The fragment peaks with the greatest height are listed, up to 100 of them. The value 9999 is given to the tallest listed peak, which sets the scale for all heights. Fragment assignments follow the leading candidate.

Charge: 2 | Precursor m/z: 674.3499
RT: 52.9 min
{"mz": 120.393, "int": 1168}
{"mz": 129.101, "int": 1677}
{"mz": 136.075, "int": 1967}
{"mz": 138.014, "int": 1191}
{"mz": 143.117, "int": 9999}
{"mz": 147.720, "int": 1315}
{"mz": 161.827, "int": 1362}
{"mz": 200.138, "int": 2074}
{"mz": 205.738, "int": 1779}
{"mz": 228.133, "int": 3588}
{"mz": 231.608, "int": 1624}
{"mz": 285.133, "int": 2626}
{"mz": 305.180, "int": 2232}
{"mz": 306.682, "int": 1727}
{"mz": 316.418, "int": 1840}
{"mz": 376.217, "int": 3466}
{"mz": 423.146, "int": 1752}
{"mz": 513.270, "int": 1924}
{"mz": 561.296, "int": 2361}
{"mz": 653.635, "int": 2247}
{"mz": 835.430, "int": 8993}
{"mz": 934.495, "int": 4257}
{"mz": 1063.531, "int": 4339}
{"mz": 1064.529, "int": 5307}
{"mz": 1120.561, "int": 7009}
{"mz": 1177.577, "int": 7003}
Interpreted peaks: 305.180 [y3], 376.217 [y4], 835.430 [y8], 934.495 [y9], 1063.531 [y10], 1120.561 [y11], 1177.577 [y12], 228.133 [b2], 129.101 [y1-H2O], 143.117 [a1], 200.138 [a2], 1064.529 [y10 isotope]
Proposed sequence: (+57.02)-LGGEVSC(+57.02)LVAGTK (confidence 0.65)
Observed mass: 1346.685 Da

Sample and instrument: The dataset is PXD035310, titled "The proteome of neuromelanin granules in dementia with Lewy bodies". The sample originates from Homo sapiens. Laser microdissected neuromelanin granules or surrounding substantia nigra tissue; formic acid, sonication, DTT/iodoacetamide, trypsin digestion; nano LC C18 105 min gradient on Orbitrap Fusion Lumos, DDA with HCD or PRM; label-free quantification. The proteins were cleaved with trypsin. Which instrument and fragmentation? Orbitrap Fusion Lumos and HCD.